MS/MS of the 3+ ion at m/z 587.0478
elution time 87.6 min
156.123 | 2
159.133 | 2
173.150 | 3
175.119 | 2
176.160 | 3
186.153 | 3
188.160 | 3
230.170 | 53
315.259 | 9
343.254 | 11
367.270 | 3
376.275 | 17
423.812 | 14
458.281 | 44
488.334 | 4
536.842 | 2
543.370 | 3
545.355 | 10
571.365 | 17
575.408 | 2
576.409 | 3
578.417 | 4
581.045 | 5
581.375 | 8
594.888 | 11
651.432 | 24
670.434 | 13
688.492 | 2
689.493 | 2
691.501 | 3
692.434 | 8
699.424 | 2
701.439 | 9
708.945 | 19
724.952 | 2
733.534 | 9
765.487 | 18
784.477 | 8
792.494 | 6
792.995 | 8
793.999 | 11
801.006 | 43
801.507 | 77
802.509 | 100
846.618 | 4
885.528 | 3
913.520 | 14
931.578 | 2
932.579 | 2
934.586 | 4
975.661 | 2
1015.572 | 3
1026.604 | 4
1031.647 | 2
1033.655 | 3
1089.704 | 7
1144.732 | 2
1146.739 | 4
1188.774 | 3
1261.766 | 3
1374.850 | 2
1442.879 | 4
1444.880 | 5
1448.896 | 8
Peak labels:
* 230.170 = intact tag
* 315.259 = a_1
* 343.254 = b_1
* 367.270 = y_2++
* 376.275 = y_1
* 423.812 = y_3++
* 458.281 = b_2
* 488.334 = y_4++
* 536.842 = y_5-NH3++
* 543.370 = a_3
* 545.355 = y_5++
* 571.365 = b_3
* 581.045 = precursor-H2O+++
* 581.375 = precursor-NH3+++
* 594.888 = y_6++
* 651.432 = y_7++
* 670.434 = b_4
* 692.434 = b_8++
* 708.945 = y_8++
* 733.534 = y_2
* 784.477 = b_5
* 846.618 = y_3
* 885.528 = a_6
* 913.520 = b_6
* 975.661 = y_4
* 1026.604 = b_7
* 1089.704 = y_5
* 1188.774 = y_6
Suggested sequence: [TMT6plex]-LDIVNEIK[TMT6plex]K[TMT6plex]
How sure: confident, 99%
Mods: a TMT 6/10/11-plex tag on the N-terminus, a TMT 6/10/11-plex tag on K8 and a TMT 6/10/11-plex tag on K9
Matched intensity: 48%
Bonds covered: 8 of 8
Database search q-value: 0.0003
Protein match: Protein Obscurin (Obsc, A8DYP0)
Location: 2702-2710
Observed mass: 1758.122 Da
Order not shown by the fragments: none

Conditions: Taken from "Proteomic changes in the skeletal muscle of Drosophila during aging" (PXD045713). Sample from Drosophila melanogaster. Experimental condition: run type: fraction series; strain: w1118; material: thorax (skeletal muscle), male; mixed conditions: age 1 week and 8 weeks; fraction: 3. Digested with trypsin. Setup: Orbitrap Fusion, HCD.